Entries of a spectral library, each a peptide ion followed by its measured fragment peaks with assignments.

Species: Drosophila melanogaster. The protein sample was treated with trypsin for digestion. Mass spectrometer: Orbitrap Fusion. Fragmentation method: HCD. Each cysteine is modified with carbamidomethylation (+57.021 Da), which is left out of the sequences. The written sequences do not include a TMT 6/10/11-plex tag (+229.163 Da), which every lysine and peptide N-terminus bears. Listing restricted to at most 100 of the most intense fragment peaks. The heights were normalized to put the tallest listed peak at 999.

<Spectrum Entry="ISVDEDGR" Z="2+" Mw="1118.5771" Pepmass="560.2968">
<peaks>
  <pt mz="110.071" intensity="58"/>
  <pt mz="112.087" intensity="106" assignment="R-NH3 immonium"/>
  <pt mz="113.071" intensity="24"/>
  <pt mz="114.066" intensity="13"/>
  <pt mz="115.087" intensity="71"/>
  <pt mz="116.071" intensity="80"/>
  <pt mz="120.081" intensity="14"/>
  <pt mz="141.102" intensity="17"/>
  <pt mz="143.118" intensity="25"/>
  <pt mz="145.061" intensity="14"/>
  <pt mz="147.113" intensity="22"/>
  <pt mz="156.077" intensity="25"/>
  <pt mz="157.108" intensity="27" assignment="y1-H2O"/>
  <pt mz="157.133" intensity="20"/>
  <pt mz="158.092" intensity="260" assignment="y1-NH3"/>
  <pt mz="159.113" intensity="46" assignment="int SV-CO"/>
  <pt mz="159.133" intensity="19"/>
  <pt mz="169.097" intensity="13" assignment="int SV-H2O"/>
  <pt mz="172.108" intensity="47"/>
  <pt mz="173.092" intensity="45"/>
  <pt mz="173.150" intensity="32"/>
  <pt mz="175.119" intensity="249" assignment="y1"/>
  <pt mz="176.159" intensity="41"/>
  <pt mz="185.128" intensity="14"/>
  <pt mz="186.153" intensity="42"/>
  <pt mz="187.108" intensity="42" assignment="int SV"/>
  <pt mz="188.159" intensity="64"/>
  <pt mz="188.166" intensity="20"/>
  <pt mz="197.103" intensity="19"/>
  <pt mz="198.087" intensity="33"/>
  <pt mz="201.123" intensity="18"/>
  <pt mz="204.134" intensity="19"/>
  <pt mz="215.114" intensity="126" assignment="y2-NH3"/>
  <pt mz="217.082" intensity="27" assignment="int DE-CO"/>
  <pt mz="227.066" intensity="18" assignment="int DE-H2O"/>
  <pt mz="227.965" intensity="16"/>
  <pt mz="229.129" intensity="14"/>
  <pt mz="229.166" intensity="16"/>
  <pt mz="230.169" intensity="643" assignment="tag ion"/>
  <pt mz="231.097" intensity="13"/>
  <pt mz="232.140" intensity="999" assignment="y2"/>
  <pt mz="245.077" intensity="47" assignment="int DE"/>
  <pt mz="246.156" intensity="119"/>
  <pt mz="270.108" intensity="16"/>
  <pt mz="273.211" intensity="15"/>
  <pt mz="276.166" intensity="13"/>
  <pt mz="278.157" intensity="19"/>
  <pt mz="301.206" intensity="15"/>
  <pt mz="302.135" intensity="34" assignment="int SVD"/>
  <pt mz="312.130" intensity="28"/>
  <pt mz="315.258" intensity="128" assignment="a1"/>
  <pt mz="330.140" intensity="50" assignment="y3-NH3"/>
  <pt mz="342.092" intensity="13" assignment="int DED-H2O"/>
  <pt mz="343.254" intensity="106" assignment="b1"/>
  <pt mz="345.197" intensity="28"/>
  <pt mz="347.167" intensity="78" assignment="y3"/>
  <pt mz="359.212" intensity="13"/>
  <pt mz="360.104" intensity="38" assignment="int DED"/>
  <pt mz="376.275" intensity="128"/>
  <pt mz="388.237" intensity="14"/>
  <pt mz="402.290" intensity="15" assignment="a2"/>
  <pt mz="412.276" intensity="13" assignment="b2-H2O"/>
  <pt mz="416.232" intensity="16"/>
  <pt mz="430.287" intensity="146" assignment="b2"/>
  <pt mz="431.251" intensity="17"/>
  <pt mz="446.243" intensity="21"/>
  <pt mz="447.310" intensity="17"/>
  <pt mz="458.199" intensity="22" assignment="y4-H2O"/>
  <pt mz="458.279" intensity="15"/>
  <pt mz="460.257" intensity="17"/>
  <pt mz="476.210" intensity="200" assignment="y4"/>
  <pt mz="501.359" intensity="54" assignment="a3"/>
  <pt mz="511.342" intensity="18" assignment="b3-H2O"/>
  <pt mz="517.278" intensity="17"/>
  <pt mz="529.354" intensity="75" assignment="b3"/>
  <pt mz="546.380" intensity="14"/>
  <pt mz="572.393" intensity="14"/>
  <pt mz="574.210" intensity="25" assignment="y5-NH3"/>
  <pt mz="591.232" intensity="21" assignment="y5"/>
  <pt mz="632.309" intensity="29"/>
  <pt mz="633.313" intensity="31"/>
  <pt mz="644.382" intensity="285" assignment="b4"/>
  <pt mz="660.374" intensity="26"/>
  <pt mz="690.306" intensity="26" assignment="y6"/>
  <pt mz="745.425" intensity="24" assignment="a5"/>
  <pt mz="773.424" intensity="58" assignment="b5"/>
  <pt mz="777.336" intensity="134" assignment="y7"/>
  <pt mz="816.460" intensity="21"/>
  <pt mz="860.445" intensity="24"/>
  <pt mz="874.472" intensity="23"/>
  <pt mz="888.452" intensity="152" assignment="b6"/>
  <pt mz="890.418" intensity="42"/>
  <pt mz="943.441" intensity="14"/>
  <pt mz="944.431" intensity="51"/>
  <pt mz="947.442" intensity="40"/>
  <pt mz="961.449" intensity="166"/>
  <pt mz="961.542" intensity="40"/>
  <pt mz="962.533" intensity="36"/>
  <pt mz="964.460" intensity="45"/>
  <pt mz="965.456" intensity="101"/>
</peaks>
</Spectrum>
Assignment confidence: 0.99